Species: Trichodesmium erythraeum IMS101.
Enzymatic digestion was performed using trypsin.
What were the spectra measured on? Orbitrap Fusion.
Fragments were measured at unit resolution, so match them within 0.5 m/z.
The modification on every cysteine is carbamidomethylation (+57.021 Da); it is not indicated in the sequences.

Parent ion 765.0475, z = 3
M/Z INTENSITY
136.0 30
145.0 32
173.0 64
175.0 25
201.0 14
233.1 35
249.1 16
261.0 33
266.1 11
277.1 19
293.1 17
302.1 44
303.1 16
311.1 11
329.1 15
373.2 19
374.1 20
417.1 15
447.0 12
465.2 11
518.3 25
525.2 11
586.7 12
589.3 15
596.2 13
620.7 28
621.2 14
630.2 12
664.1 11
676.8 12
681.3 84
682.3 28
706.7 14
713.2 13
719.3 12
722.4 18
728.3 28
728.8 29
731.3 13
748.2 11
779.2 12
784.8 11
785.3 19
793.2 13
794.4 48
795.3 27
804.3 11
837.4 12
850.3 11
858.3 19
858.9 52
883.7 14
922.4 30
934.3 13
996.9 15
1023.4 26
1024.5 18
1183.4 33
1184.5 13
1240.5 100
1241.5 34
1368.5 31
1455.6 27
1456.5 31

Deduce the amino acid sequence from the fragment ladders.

The neutral mass of the precursor (m/z 765.0475, 3+) is 2292.121 Da.

y ions, from the C-terminus, starting at water plus a proton (19.018):
y1 175.0: +156.0 = R
y2 303.1: +128.1 = K/Q
y3 417.1: +114.0 = N
y5 681.3: +264.2 = possibly T + Y (order not shown)
y6 794.4: +113.1 = L/I
y7 922.4: +128.0 = K/Q
y8 1023.4: +101.0 = T
y9 1183.4: +160.0 = C(+57.02)
y10 1240.5: +57.1 = G
y11 1368.5: +128.0 = K/Q
y12 1455.6: +87.1 = S
MH+ minus the last y ion: 837.5 = a stretch that the mass alone does not identify

Reading from the N-terminal end, the b series starts at a proton (1.007):
b2 173.0: +172.0 = possibly A + T, or D + G (order not shown)
b3 302.1: +129.1 = E
b4 465.2: +163.1 = Y

Between the cleavages of b 465.2 and y 1455.6, by the precursor mass: 373.3 = a stretch that the mass alone does not identify

From these steps alone: [gap 172.0]EY[gap 373.3]S(K/Q)GCT(K/Q)L[gap 264.2]N(K/Q)R. Each L may be isoleucine.

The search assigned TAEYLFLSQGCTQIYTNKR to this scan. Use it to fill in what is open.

- TA: calculated 172.085, observed 172.0
- LFL: calculated 373.237, observed 373.3
- YT: calculated 264.111, observed 264.2
Its calculated mass is 2292.121 Da, and the precursor gives 2292.121.

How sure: almost certain
Assigned peaks:
  136.0 immonium Y
  145.0 a(2)
  173.0 b(2)
  175.0 y(1)
  233.1 b(4)^2+
  302.1 b(3)
  303.1 y(2)
  417.1 y(3)
  447.0 b(4)-H2O
  465.2 b(4)
  518.3 y(4) or b(9)-H2O^2+
  620.7 y(10)^2+
  681.3 y(5)
  682.3 y(5) M+1
  719.3 y(12)-H2O^2+
  728.8 y(12)^2+
  731.3 y(18)^3+
  785.3 y(13)^2+
  794.4 y(6)
  795.3 y(6) M+1
  858.9 y(14)^2+
  922.4 y(7)
  996.9 y(16)^2+
  1023.4 y(8)
  1024.5 y(8) M+1
  1183.4 y(9)
  1184.5 y(9) M+1
  1240.5 y(10)
  1241.5 y(10) M+1
  1368.5 y(11)
  1455.6 y(12)
  1456.5 y(12) M+1